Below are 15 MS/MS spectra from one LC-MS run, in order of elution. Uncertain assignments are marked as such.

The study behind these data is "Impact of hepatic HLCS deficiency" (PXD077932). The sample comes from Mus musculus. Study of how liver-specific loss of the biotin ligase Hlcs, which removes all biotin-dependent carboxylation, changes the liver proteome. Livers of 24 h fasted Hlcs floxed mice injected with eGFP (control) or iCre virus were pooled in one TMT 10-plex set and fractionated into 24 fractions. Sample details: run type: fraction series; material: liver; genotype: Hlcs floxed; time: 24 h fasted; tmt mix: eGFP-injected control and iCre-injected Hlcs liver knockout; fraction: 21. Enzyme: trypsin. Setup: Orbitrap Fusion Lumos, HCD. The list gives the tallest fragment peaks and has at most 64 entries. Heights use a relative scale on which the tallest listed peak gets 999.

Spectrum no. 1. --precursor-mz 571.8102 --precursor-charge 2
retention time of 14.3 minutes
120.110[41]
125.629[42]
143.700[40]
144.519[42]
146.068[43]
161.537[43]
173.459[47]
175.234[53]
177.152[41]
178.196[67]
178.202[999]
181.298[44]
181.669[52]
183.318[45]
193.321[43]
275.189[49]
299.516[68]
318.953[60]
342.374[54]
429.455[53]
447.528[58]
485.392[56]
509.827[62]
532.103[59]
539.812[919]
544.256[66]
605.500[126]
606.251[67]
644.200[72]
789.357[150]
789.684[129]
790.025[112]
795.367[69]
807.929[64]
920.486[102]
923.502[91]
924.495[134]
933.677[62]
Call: no confident match

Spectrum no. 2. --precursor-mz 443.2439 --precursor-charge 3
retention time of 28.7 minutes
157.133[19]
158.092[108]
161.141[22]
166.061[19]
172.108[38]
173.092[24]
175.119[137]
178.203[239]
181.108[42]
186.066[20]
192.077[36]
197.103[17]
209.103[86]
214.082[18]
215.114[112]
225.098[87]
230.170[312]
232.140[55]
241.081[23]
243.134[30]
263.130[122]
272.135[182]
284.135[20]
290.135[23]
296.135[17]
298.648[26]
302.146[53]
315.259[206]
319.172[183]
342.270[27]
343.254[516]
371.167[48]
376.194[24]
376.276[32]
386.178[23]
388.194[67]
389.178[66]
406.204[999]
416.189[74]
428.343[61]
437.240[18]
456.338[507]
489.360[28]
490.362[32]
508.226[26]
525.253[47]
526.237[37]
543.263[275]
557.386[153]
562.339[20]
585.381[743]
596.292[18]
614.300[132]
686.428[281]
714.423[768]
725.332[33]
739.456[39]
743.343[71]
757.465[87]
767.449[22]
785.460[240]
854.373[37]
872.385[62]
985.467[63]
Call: (tmt)-IIEEAHSSGR - 99%
Cleavages seen: 9 of 9
Fragment matches:
157.133[19] = unknown
158.092[108] = y1-NH3
161.141[22] = unknown
166.061[19] = unknown
172.108[38] = unknown
173.092[24] = unknown
175.119[137] = y1
178.203[239] = unknown
181.108[42] = int(AH-CO)
186.066[20] = unknown
192.077[36] = unknown
197.103[17] = int(HS-CO)
209.103[86] = int(AH)
214.082[18] = unknown
215.114[112] = y2-NH3
225.098[87] = int(HS)
230.170[312] = cleaved tag
232.140[55] = y2
241.081[23] = unknown
243.134[30] = int(IE)
263.130[122] = y5-H2O^2
272.135[182] = y5^2
284.135[20] = unknown
290.135[23] = unknown
296.135[17] = int(AHS)
298.648[26] = y6-H2O^2
302.146[53] = y3-NH3
315.259[206] = a1
319.172[183] = y3
342.270[27] = unknown
343.254[516] = b1
371.167[48] = unknown
376.194[24] = unknown
376.276[32] = unknown
386.178[23] = unknown
388.194[67] = y4-H2O
389.178[66] = y4-NH3
406.204[999] = y4
416.189[74] = unknown
428.343[61] = a2
437.240[18] = precursor-H2O^3
456.338[507] = b2
489.360[28] = unknown
490.362[32] = unknown
508.226[26] = unknown
525.253[47] = y5-H2O
526.237[37] = y5-NH3
543.263[275] = y5
557.386[153] = a3
562.339[20] = unknown
585.381[743] = b3
596.292[18] = y6-H2O
614.300[132] = y6
686.428[281] = a4
714.423[768] = b4
725.332[33] = y7-H2O
739.456[39] = unknown
743.343[71] = y7
757.465[87] = a5
767.449[22] = b5-H2O
785.460[240] = b5
854.373[37] = y8-H2O
872.385[62] = y8
985.467[63] = y9

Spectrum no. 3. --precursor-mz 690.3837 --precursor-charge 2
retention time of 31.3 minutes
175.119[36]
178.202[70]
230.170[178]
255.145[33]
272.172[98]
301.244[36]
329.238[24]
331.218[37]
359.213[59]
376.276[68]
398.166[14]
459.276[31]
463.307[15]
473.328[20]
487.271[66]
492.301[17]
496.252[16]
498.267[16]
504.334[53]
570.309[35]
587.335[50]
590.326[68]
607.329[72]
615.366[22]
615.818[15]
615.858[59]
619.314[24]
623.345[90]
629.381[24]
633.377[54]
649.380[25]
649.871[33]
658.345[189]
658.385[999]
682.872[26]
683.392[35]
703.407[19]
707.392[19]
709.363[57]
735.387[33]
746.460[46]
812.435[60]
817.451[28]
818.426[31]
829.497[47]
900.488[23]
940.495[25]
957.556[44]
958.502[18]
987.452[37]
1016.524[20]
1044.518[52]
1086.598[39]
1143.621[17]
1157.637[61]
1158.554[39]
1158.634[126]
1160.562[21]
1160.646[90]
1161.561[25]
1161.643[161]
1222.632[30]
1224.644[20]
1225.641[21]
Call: (tmt)-EQM(ox)LEQK(tmt) - 90%
Cleavages seen: 6 of 6
Fragment matches:
175.119[36] = unknown
178.202[70] = unknown
230.170[178] = cleaved tag
255.145[33] = unknown
272.172[98] = unknown
301.244[36] = unknown
329.238[24] = unknown
331.218[37] = a1
359.213[59] = b1
376.276[68] = y1
398.166[14] = unknown
459.276[31] = a2
463.307[15] = unknown
473.328[20] = unknown
487.271[66] = b2
492.301[17] = unknown
496.252[16] = unknown
498.267[16] = unknown
504.334[53] = y2
570.309[35] = b3-CH4SO
587.335[50] = unknown
590.326[68] = unknown
607.329[72] = unknown
615.366[22] = y3-H2O
615.818[15] = unknown
615.858[59] = unknown
619.314[24] = unknown
623.345[90] = unknown
629.381[24] = unknown
633.377[54] = y3
649.380[25] = unknown
649.871[33] = unknown
658.345[189] = unknown
658.385[999] = precursor-CH4SO^2
682.872[26] = unknown
683.392[35] = b4-CH4SO
703.407[19] = unknown
707.392[19] = unknown
709.363[57] = unknown
735.387[33] = unknown
746.460[46] = y4
812.435[60] = b5-CH4SO
817.451[28] = unknown
818.426[31] = unknown
829.497[47] = y5-CH4SO
900.488[23] = unknown
940.495[25] = b6-CH4SO
957.556[44] = y6-CH4SO
958.502[18] = unknown
987.452[37] = unknown
1016.524[20] = unknown
1044.518[52] = unknown
1086.598[39] = unknown
1143.621[17] = unknown
1157.637[61] = unknown
1158.554[39] = unknown
1158.634[126] = unknown
1160.562[21] = unknown
1160.646[90] = unknown
1161.561[25] = unknown
1161.643[161] = unknown
1222.632[30] = unknown
1224.644[20] = unknown
1225.641[21] = unknown

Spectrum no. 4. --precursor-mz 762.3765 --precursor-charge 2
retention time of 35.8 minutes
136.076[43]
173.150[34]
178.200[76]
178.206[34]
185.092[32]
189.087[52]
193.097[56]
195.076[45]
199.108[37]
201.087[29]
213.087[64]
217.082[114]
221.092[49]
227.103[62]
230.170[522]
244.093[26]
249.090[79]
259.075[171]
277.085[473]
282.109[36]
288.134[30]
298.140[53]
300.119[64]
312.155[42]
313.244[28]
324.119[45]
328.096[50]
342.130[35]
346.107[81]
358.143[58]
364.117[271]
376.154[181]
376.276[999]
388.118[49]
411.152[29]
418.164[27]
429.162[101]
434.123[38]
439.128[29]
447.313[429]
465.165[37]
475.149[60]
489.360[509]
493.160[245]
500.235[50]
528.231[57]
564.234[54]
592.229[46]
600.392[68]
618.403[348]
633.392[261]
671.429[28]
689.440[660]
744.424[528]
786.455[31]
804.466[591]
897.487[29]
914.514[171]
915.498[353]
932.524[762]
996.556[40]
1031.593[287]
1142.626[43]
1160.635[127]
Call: unassigned

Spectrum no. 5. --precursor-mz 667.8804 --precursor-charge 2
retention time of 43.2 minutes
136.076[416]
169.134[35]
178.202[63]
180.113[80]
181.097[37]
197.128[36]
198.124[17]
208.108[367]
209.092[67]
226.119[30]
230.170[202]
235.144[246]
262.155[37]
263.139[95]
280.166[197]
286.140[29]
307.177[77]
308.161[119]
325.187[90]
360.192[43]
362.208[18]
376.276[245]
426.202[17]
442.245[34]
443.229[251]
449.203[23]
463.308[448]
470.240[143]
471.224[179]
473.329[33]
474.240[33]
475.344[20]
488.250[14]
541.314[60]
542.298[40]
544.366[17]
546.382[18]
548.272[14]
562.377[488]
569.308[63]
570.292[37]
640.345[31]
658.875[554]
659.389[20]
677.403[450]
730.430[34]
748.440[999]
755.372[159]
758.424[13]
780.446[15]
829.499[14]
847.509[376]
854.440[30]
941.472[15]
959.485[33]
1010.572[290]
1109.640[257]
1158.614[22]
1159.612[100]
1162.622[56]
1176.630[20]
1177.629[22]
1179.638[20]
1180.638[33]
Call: unidentified

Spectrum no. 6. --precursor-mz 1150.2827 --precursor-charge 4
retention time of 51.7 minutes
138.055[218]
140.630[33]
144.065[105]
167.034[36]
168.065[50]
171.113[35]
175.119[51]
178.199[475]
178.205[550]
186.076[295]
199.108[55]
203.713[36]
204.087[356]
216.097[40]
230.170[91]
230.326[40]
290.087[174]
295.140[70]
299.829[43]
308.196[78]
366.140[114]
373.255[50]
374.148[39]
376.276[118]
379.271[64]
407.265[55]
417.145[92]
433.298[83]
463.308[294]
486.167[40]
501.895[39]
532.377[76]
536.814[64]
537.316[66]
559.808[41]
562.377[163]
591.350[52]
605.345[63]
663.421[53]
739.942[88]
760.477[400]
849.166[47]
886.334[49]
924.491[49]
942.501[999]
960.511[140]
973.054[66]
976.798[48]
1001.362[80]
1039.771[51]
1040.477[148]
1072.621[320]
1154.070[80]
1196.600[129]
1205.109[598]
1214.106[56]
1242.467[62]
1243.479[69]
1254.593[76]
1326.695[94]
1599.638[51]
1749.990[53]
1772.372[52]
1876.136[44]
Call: unassigned

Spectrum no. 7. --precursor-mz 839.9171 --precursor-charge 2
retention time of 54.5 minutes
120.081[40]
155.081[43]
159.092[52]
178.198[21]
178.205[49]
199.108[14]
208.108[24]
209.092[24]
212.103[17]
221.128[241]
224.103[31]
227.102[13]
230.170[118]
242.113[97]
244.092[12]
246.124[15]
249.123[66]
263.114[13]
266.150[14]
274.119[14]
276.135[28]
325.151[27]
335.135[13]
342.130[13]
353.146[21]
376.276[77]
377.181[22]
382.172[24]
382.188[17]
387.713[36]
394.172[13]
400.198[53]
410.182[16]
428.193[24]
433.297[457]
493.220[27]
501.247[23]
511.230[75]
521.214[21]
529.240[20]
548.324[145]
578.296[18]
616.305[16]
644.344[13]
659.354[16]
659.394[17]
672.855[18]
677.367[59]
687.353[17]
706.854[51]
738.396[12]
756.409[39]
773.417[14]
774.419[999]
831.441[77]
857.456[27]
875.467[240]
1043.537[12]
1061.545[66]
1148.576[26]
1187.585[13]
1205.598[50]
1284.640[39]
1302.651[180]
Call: no peptide assigned

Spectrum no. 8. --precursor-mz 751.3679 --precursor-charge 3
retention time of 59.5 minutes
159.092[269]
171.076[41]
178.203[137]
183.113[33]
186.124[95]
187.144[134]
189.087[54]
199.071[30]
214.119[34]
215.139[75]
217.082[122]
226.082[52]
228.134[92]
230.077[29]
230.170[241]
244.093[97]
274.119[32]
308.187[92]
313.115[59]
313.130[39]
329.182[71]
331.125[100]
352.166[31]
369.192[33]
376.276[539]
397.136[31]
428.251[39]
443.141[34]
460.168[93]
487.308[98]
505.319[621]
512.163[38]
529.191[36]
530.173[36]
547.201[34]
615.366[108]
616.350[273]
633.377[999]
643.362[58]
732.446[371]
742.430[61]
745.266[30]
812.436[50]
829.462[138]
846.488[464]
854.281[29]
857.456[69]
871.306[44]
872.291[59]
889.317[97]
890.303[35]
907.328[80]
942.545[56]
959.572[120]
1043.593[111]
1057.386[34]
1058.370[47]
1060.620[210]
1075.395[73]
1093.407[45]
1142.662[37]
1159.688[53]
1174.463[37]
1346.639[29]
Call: unknown

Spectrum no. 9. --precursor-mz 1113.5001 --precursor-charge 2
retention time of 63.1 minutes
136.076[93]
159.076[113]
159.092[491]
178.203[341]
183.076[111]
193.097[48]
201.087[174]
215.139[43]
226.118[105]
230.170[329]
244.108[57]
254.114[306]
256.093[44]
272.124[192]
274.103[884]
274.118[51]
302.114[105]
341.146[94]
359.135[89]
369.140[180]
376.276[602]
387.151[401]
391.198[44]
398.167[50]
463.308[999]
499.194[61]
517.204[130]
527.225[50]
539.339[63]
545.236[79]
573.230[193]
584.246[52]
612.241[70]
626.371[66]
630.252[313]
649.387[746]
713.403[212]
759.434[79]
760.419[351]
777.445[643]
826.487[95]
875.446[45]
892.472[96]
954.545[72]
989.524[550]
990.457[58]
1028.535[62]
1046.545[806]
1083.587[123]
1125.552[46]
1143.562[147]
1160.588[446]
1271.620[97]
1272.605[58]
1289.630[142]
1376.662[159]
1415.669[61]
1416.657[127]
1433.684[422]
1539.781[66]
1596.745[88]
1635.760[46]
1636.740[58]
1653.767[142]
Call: (ac)-ASADWGYGSENGPDQWSK(tmt) - 99%
Cleavages seen: 16 of 17
Fragment matches:
136.076[93] = Y immonium
159.076[113] = int(SA)
159.092[491] = W immonium
178.203[341] = unknown
183.076[111] = b2-H2O
193.097[48] = unknown
201.087[174] = b2
215.139[43] = unknown
226.118[105] = unknown
230.170[329] = cleaved tag
244.108[57] = int(WG)
254.114[306] = b3-H2O
256.093[44] = int(SAD-H2O)
272.124[192] = b3
274.103[884] = int(SAD)
274.118[51] = int(WS)
302.114[105] = int(DW)
341.146[94] = int(PDQ)
359.135[89] = int(DWG)
369.140[180] = b4-H2O
376.276[602] = y1
387.151[401] = b4
391.198[44] = unknown
398.167[50] = int(ENGP)
463.308[999] = y2
499.194[61] = unknown
517.204[130] = int(DQWS)
527.225[50] = int(PDQW)
539.339[63] = unknown
545.236[79] = a5
573.230[193] = b5
584.246[52] = unknown
612.241[70] = b6-H2O
626.371[66] = unknown
630.252[313] = b6
649.387[746] = y3
713.403[212] = unknown
759.434[79] = y4-H2O
760.419[351] = y4-NH3
777.445[643] = y4
826.487[95] = unknown
875.446[45] = y5-NH3
892.472[96] = y5
954.545[72] = unknown
989.524[550] = y6
990.457[58] = unknown
1028.535[62] = y7-H2O
1046.545[806] = y7
1083.587[123] = unknown
1125.552[46] = unknown
1143.562[147] = y8-NH3
1160.588[446] = y8
1271.620[97] = y9-H2O
1272.605[58] = y9-NH3
1289.630[142] = y9
1376.662[159] = y10
1415.669[61] = y11-H2O
1416.657[127] = y11-NH3
1433.684[422] = y11
1539.781[66] = unknown
1596.745[88] = y12
1635.760[46] = y13-H2O
1636.740[58] = y13-NH3
1653.767[142] = y13

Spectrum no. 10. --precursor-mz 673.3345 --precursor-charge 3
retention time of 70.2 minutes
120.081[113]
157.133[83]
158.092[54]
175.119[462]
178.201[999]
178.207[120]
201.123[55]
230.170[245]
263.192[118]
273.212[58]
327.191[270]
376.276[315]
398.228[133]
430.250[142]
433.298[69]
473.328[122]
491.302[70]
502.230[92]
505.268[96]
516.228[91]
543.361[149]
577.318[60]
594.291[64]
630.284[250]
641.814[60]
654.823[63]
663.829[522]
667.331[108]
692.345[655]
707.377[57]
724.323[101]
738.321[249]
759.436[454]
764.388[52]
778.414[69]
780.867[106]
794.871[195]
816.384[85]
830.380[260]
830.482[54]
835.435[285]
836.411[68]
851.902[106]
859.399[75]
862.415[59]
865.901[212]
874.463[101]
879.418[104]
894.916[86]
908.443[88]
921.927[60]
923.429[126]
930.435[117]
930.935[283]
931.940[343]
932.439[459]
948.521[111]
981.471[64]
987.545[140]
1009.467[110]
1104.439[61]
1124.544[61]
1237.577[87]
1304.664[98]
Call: unidentified

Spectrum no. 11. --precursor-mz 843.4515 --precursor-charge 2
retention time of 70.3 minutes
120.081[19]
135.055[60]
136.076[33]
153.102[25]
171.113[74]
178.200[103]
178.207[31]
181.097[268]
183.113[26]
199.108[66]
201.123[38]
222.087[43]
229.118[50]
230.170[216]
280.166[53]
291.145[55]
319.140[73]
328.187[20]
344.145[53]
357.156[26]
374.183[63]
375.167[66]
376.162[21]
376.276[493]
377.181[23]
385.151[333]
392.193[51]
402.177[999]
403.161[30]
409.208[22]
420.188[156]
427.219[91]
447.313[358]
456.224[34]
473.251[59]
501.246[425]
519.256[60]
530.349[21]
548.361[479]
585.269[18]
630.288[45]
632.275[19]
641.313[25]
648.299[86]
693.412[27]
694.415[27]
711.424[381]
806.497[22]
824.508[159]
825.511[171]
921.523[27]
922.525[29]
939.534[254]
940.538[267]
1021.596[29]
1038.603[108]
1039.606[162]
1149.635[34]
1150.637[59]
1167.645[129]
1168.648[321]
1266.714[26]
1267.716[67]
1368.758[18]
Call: unknown

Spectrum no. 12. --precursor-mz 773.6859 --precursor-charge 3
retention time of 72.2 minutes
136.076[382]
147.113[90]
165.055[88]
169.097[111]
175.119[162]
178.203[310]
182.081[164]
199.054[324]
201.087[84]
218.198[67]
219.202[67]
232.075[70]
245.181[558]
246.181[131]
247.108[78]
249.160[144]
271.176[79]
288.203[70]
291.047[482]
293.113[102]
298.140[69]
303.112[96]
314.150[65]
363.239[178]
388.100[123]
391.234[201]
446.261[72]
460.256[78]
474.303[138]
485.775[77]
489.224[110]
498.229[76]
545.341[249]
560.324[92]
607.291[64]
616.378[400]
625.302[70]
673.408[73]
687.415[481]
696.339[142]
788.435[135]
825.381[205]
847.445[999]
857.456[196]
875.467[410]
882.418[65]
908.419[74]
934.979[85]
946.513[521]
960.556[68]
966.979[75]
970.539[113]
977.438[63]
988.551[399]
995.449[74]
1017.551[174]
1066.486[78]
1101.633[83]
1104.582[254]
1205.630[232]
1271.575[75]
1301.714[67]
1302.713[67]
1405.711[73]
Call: no confident match

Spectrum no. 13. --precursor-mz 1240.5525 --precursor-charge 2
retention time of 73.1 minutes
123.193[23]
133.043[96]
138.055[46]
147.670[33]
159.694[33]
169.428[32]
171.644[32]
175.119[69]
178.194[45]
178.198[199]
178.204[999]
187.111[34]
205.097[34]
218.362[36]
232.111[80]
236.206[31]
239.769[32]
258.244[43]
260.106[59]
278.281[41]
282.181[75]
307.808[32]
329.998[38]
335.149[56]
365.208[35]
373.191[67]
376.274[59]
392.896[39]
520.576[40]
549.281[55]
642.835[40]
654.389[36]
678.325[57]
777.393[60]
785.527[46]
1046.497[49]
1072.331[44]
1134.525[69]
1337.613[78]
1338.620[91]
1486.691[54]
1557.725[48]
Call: unassigned

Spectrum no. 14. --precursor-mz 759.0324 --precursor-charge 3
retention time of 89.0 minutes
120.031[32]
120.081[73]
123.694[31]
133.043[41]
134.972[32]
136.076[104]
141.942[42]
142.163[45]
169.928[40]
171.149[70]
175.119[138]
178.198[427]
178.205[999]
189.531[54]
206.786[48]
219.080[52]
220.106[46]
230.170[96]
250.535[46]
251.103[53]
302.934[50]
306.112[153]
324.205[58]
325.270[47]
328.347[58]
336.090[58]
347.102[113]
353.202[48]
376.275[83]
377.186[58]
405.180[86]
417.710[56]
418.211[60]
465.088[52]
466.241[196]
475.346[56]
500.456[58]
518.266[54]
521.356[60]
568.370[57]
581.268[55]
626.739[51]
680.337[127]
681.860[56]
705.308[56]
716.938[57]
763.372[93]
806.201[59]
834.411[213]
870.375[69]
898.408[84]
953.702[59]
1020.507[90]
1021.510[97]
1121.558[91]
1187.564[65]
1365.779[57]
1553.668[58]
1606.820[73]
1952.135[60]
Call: not identified

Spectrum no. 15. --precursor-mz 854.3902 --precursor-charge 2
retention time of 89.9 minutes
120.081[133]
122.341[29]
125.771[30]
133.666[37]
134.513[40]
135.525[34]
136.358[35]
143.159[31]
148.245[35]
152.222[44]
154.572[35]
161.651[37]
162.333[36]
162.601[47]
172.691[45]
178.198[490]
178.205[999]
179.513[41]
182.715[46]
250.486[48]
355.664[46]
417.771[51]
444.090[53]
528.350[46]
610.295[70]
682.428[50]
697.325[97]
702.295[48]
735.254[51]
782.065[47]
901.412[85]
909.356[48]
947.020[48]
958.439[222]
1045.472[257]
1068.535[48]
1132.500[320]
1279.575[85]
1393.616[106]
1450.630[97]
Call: unknown